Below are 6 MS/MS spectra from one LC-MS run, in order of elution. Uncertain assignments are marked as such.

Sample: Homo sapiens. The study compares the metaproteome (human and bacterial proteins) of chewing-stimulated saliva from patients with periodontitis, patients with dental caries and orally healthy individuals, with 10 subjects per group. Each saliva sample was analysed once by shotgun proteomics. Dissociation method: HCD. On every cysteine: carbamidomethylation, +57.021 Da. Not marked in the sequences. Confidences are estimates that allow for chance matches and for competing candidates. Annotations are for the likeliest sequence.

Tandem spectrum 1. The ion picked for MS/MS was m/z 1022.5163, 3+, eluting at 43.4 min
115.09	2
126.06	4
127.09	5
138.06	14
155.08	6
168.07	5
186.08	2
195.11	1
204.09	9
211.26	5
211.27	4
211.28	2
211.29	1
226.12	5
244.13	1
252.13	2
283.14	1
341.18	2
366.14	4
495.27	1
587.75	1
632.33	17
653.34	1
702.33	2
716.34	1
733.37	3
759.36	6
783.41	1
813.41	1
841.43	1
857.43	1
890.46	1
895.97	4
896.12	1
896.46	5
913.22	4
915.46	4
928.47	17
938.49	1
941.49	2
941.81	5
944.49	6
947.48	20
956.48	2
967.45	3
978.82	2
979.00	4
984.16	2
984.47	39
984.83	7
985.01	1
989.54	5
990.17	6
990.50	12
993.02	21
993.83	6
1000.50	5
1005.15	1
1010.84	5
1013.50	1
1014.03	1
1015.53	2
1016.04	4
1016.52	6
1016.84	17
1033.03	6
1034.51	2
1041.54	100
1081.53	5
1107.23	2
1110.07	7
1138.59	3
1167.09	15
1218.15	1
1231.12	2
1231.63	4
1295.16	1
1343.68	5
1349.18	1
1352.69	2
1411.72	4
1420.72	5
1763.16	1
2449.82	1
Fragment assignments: 1352.69 = y13, 783.41 = y15(2+), 895.97 = y17(2+), 944.49 = y18(2+), 993.02 = y19(2+), 1041.54 = y20(2+), 1110.07 = y21(2+), 1138.59 = y22(2+), 1167.09 = y23(2+), 1231.12 = y24(2+), 1295.16 = y25(2+), 1343.68 = y26(2+), 928.47 = y27(3+), 1420.72 = y28(2+), 947.48 = y28(3+), 990.17 = y29(3+), 226.12 = b2, 283.14 = b3, 733.37 = b7, 984.47 = b10, 1081.53 = b11, 857.43 = b17(2+), 1349.18 = b27(2+), 956.48 = y9-NH3, 1033.03 = y20-NH3(2+), 716.34 = b7-NH3, 967.45 = b10-NH3, 1016.52 = parent-H2O(3+), 1016.84 = parent-NH3(3+), 127.09 = int GP-CO, 155.08 = int GP, 195.11 = int PP, 252.13 = int GPP, 990.50 = y29(3+) 13C, 1231.63 = y24(2+) 13C
Sequence: PQGPPQQGGHPPPPQGRPQGPPQQGGHPRP
Estimated probability: 99%
Modified residues: none; Error: +1.0 ppm; Intensity explained: 67%; Bond coverage: 16 of 29; Precursor neutral mass: 3064.527 Da

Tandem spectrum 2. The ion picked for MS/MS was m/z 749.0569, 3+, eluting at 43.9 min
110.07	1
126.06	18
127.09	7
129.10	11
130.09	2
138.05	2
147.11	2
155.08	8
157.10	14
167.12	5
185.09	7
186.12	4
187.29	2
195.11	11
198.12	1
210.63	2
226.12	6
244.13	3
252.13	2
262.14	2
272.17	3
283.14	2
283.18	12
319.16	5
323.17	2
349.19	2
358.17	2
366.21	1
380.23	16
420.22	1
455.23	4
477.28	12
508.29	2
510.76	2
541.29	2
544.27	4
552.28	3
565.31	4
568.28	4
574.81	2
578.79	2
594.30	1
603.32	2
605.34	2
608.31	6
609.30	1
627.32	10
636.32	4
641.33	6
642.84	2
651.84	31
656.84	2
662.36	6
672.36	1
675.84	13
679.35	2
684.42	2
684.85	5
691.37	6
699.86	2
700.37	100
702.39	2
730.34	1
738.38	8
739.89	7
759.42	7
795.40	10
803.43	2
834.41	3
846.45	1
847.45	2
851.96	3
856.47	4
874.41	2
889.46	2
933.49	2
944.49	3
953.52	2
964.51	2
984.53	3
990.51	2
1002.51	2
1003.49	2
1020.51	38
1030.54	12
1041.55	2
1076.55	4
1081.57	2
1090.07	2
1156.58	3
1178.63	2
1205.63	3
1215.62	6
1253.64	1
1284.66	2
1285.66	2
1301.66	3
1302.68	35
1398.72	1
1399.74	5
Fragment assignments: 147.11 = y1, 262.14 = y2, 319.16 = y3, 544.27 = y5, 641.33 = y6, 738.38 = y7, 795.40 = y8, 1020.51 = y10, 510.76 = y10(2+), 574.81 = y11(2+), 1205.63 = y12, 603.32 = y12(2+), 1302.68 = y13, 651.84 = y13(2+), 1399.74 = y14, 700.37 = y14(2+), 129.10 = y1-H2O, 130.09 = y1-NH3, 244.13 = y2-H2O, 1002.51 = y10-H2O, 1003.49 = y10-NH3, 1284.66 = y13-H2O, 1285.66 = y13-NH3, 642.84 = y13-H2O(2+), 691.37 = y14-H2O(2+), 739.89 = y15-H2O(2+), 127.09 = int GP-CO, 155.08 = int GP, 167.12 = int PP-CO, 186.12 = int GK, 195.11 = int PP, 198.12 = int PQ-CO, 226.12 = int PQ, 252.13 = int GPP, 283.14 = int PQG, 283.18 = int PGK, 323.17 = int PPQ, 349.19 = int GPPP, 380.23 = int PPGK, 420.22 = int PPPQ, 477.28 = int PPPGK, 508.29 = int PGKPQ, 565.31 = int PGKPQG, 605.34 = int PPGKPQ
Sequence: (+42.01)-GNRPQGPPPPGKPQGPPPQGDK
Estimated probability: 99%
Modified residues: acetylation on the N-terminus; Error: +4.0 ppm; Intensity explained: 66%; Bond coverage: 12 of 21; Precursor neutral mass: 2244.149 Da

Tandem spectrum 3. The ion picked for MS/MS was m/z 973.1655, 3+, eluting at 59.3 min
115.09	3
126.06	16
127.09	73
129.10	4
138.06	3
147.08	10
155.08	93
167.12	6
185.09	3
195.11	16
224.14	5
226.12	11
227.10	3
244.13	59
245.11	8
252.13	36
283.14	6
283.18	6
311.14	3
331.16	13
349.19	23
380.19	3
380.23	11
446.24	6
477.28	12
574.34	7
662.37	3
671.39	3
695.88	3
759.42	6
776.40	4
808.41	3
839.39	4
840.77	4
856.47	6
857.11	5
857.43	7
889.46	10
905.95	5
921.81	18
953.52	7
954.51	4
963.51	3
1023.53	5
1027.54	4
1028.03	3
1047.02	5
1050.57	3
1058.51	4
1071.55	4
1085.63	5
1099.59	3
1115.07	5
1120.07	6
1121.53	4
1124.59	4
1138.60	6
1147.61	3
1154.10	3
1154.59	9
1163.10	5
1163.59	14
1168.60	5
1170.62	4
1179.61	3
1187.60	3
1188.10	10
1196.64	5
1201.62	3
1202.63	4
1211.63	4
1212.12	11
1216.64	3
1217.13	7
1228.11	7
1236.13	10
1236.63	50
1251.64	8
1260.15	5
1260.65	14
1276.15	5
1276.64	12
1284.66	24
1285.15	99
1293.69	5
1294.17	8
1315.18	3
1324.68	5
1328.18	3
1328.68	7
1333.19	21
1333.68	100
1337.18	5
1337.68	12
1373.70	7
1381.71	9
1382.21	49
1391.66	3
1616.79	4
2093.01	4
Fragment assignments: 147.08 = y1, 244.13 = y2, 331.16 = y3, 839.39 = y8, 1121.53 = y11, 1391.66 = y14, 1616.79 = y16, 857.43 = y17(2+), 905.95 = y18(2+), 2093.01 = y21, 1047.02 = y21(2+), 1188.10 = y24(2+), 1236.63 = y25(2+), 1285.15 = y26(2+), 1333.68 = y27(2+), 889.46 = y27(3+), 1382.21 = y28(2+), 921.81 = y28(3+), 155.08 = b2, 252.13 = b3, 349.19 = b4, 446.24 = b5, 1050.57 = b11, 1201.62 = b25(2+), 1294.17 = b27(2+), 1337.68 = b28(2+), 226.12 = y2-H2O, 227.10 = y2-NH3, 1228.11 = y25-NH3(2+), 1276.15 = y26-H2O(2+), 1276.64 = y26-NH3(2+), 1324.68 = y27-H2O(2+), 1373.70 = y28-NH3(2+), 1284.66 = b14-NH3, 1328.68 = b28-H2O(2+), 127.09 = a2, 224.14 = a3, 167.12 = int PP-CO, 185.09 = int SP, 195.11 = int PP, 283.14 = int PQG, 283.18 = int PGK, 380.19 = int PQGP, 380.23 = int PPGK, 477.28 = int PPPGK, 574.34 = int PPPPGK
Sequence: GPPPPPPGKPQGPPPQGGRPQGPPQ(+0.98)GQSPQ
Estimated probability: 75%
Other contenders: GPPPPPPGKPQGPPPQGGRPQGPPQGQ(+0.98)SPQ - 10%; GPPPPPPGKPQGPPPQGGRPQ(+0.98)GPPQGQSPQ - 10%
Precursor neutral mass: 2916.475 Da

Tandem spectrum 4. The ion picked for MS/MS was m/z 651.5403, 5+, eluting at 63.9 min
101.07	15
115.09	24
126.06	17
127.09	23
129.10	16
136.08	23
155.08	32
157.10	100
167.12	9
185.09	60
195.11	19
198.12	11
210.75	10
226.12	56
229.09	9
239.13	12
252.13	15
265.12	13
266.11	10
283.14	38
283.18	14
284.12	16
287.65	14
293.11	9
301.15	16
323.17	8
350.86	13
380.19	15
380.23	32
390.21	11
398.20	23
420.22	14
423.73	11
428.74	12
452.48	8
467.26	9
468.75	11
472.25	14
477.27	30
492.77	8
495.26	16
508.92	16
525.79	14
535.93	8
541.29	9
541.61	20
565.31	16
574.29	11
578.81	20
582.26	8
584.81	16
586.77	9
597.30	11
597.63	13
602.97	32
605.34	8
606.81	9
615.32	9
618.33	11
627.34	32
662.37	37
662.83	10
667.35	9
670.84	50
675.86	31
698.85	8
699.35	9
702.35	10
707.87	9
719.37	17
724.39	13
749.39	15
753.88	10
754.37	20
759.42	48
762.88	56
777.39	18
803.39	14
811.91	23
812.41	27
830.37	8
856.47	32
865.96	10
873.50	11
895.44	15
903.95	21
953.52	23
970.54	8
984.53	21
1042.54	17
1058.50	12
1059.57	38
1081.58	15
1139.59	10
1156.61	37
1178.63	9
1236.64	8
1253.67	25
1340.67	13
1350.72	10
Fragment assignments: 301.15 = y3, 398.20 = y4, 495.26 = y5, 777.39 = y8, 1059.57 = y11, 1156.61 = y12, 578.81 = y12(2+), 1253.67 = y13, 627.34 = y13(2+), 1350.72 = y14, 675.86 = y14(2+), 724.39 = y15(2+), 185.09 = b2, 467.26 = b5, 749.39 = b8, 423.73 = b9(2+), 472.25 = b10(2+), 584.81 = b12(2+), 698.85 = b15(2+), 762.88 = b16(2+), 903.95 = b19(2+), 283.14 = y3-H2O, 284.12 = y3-NH3, 1042.54 = y11-NH3, 1139.59 = y12-NH3, 1236.64 = y13-NH3, 667.35 = y14-NH3(2+), 753.88 = b16-H2O(2+), 754.37 = b16-NH3(2+), 895.44 = b19-NH3(2+), 157.10 = a2, 229.09 = int GGN, 252.13 = int PPG, 283.18 = int PGK, 323.17 = int PPQ, 380.23 = int PPGK, 420.22 = int PPPQ, 565.31 = int PGKPQG, 582.26 = int PQGGNQ, 605.34 = int PPGKPQ, 101.07 = immonium Q, 699.35 = b15(2+) 13C
Sequence: SPPGKPQGPPPQGGNQPQGPPPPPGKPQGPPPQG
Estimated probability: 99%
Modified residues: none; Error: +6.8 ppm; Intensity explained: 47%; Bond coverage: 17 of 33; Precursor neutral mass: 3252.665 Da

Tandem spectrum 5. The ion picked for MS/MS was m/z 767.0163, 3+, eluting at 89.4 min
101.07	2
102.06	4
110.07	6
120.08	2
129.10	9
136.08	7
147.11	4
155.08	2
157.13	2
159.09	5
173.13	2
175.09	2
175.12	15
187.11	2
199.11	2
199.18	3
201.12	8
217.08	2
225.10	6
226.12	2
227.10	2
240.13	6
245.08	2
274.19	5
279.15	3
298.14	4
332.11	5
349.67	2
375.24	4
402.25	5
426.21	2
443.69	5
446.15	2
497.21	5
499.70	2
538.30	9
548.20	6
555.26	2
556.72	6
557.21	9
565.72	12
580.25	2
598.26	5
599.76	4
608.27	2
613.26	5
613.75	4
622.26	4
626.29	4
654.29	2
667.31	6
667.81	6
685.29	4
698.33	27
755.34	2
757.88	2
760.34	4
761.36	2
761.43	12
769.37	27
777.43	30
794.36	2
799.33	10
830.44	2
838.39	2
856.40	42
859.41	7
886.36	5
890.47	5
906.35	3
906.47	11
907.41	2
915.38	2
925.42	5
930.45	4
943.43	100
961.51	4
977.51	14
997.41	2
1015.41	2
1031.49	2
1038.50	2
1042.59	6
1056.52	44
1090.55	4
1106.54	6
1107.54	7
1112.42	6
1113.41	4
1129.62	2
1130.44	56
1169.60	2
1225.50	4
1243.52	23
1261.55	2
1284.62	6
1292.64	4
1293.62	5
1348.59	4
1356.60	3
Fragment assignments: 175.12 = y1, 274.19 = y2, 375.24 = y3, 538.30 = y4, 698.33 = y5, 349.67 = y5(2+), 769.37 = y6, 856.40 = y7, 943.43 = y8, 1056.52 = y9, 1169.60 = y10, 1284.62 = y11, 225.10 = b2, 497.21 = b5, 598.26 = b6, 685.29 = b7, 799.33 = b8, 886.36 = b9, 443.69 = b9(2+), 1015.41 = b10, 1130.44 = b11, 565.72 = b11(2+), 1243.52 = b12, 622.26 = b12(2+), 1356.60 = b13, 838.39 = y7-H2O, 925.42 = y8-H2O, 1038.50 = y9-H2O, 580.25 = b6-H2O, 997.41 = b10-H2O, 499.70 = b10-NH3(2+), 1112.42 = b11-H2O, 1113.41 = b11-NH3, 556.72 = b11-H2O(2+), 557.21 = b11-NH3(2+), 1225.50 = b12-H2O, 613.26 = b12-H2O(2+), 613.75 = b12-NH3(2+), 173.13 = int LS-CO, 201.12 = int LS, 217.08 = int SE, 245.08 = int ED, 332.11 = int SED, 446.15 = int NSED, 102.06 = immonium E, 110.07 = immonium H, 136.08 = immonium Y
Sequence: SHTGNTSNSEDILSSACYTVR
Estimated probability: 99%
Modified residues: only the fixed ones; Error: +3.8 ppm; Intensity explained: 68%; Bond coverage: 17 of 20; Precursor neutral mass: 2298.027 Da

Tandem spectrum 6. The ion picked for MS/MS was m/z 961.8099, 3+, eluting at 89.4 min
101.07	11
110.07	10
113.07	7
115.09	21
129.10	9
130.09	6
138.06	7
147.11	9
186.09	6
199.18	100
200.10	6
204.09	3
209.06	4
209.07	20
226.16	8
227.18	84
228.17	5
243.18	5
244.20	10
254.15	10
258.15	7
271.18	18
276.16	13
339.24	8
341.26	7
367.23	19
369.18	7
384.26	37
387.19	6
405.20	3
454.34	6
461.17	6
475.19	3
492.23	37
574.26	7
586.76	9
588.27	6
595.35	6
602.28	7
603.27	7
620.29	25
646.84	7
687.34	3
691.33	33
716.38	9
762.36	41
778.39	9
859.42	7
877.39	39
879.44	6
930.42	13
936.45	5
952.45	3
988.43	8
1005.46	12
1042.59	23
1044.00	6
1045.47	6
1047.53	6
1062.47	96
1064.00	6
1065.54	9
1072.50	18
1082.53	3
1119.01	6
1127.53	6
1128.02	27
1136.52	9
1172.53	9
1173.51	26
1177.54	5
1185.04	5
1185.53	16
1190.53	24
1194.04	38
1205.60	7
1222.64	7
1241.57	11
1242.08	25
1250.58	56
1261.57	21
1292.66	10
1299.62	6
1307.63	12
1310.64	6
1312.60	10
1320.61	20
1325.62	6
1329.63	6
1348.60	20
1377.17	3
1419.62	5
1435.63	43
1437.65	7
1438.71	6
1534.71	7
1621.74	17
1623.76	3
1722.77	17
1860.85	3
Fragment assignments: 147.11 = y1, 276.16 = y2, 405.20 = y3, 492.23 = y4, 620.29 = y5, 691.33 = y6, 762.36 = y7, 877.39 = y8, 1005.46 = y9, 1062.47 = y10, 1190.53 = y11, 1261.57 = y12, 1348.60 = y13, 1435.63 = y14, 1534.71 = y15, 1621.74 = y16, 1722.77 = y17, 930.42 = y18(2+), 1044.00 = y20(2+), 1072.50 = y21(2+), 1136.52 = y22(2+), 1194.04 = y23(2+), 1250.58 = y24(2+), 227.18 = b2, 384.26 = b3, 129.10 = y1-H2O, 130.09 = y1-NH3, 258.15 = y2-H2O, 387.19 = y3-H2O, 602.28 = y5-H2O, 988.43 = y9-NH3, 1172.53 = y11-H2O, 1173.51 = y11-NH3, 586.76 = y11-H2O(2+), 1127.53 = y22-H2O(2+), 1128.02 = y22-NH3(2+), 1185.04 = y23-H2O(2+), 1185.53 = y23-NH3(2+), 1241.57 = y24-H2O(2+), 1242.08 = y24-NH3(2+), 1320.61 = y25-NH3(2+), 367.23 = b3-NH3, 595.35 = b5-NH3, 716.38 = b13-NH3(2+), 199.18 = a2, 186.09 = int QG, 200.10 = int AQ, 243.18 = int LR(+0.98)-CO, 271.18 = int LR(+0.98), 101.07 = immonium Q, 110.07 = immonium H
Sequence: ILR(+0.98)LDQGNLHTSVSSAQGQDAAQSEEK
Estimated probability: 99%
Modified residues: citrullination on R3; Error: +2.5 ppm; Intensity explained: 76%; Bond coverage: 24 of 26; Precursor neutral mass: 2882.408 Da